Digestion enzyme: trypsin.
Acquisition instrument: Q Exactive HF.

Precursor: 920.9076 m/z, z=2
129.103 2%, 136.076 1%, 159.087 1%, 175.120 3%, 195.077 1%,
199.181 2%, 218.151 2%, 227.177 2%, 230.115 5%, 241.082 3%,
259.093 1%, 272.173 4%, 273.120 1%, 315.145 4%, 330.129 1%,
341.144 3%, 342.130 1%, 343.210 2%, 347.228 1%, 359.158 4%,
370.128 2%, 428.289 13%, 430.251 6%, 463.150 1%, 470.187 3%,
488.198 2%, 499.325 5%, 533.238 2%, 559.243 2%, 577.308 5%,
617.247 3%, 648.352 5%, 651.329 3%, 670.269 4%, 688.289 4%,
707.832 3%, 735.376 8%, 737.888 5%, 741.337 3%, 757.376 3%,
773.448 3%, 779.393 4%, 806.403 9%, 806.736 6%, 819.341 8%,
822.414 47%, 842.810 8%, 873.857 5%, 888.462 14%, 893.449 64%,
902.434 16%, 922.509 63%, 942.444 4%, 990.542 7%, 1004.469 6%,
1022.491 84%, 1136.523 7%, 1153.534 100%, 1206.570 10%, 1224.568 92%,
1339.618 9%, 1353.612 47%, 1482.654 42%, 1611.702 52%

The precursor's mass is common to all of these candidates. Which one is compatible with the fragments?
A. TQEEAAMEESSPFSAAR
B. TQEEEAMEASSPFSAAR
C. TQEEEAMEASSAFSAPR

Which one? C, TQEEEAMEASSAFSAPR.

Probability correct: 99%
Identified fragments: 175.120 is y1; 230.115 is b2; 241.082 is int(EE-H2O); 259.093 is int(EE); 272.173 is y2; 330.129 is int(EEA); 341.144 is b3-H2O; 342.130 is b3-NH3; 343.210 is y3; 359.158 is b3; 470.187 is b4-H2O; 488.198 is b4; 577.308 is y5; 617.247 is b5; 648.352 is y6; 670.269 is b6-H2O; 688.289 is b6; 735.376 is y7; 822.414 is y8; 893.449 is y9; 1004.469 is y10-H2O; 1022.491 is y10; 1136.523 is y11-NH3; 1153.534 is y11; 1206.570 is y12-H2O; 1224.568 is y12; 1353.612 is y13; 1482.654 is y14; 1611.702 is y15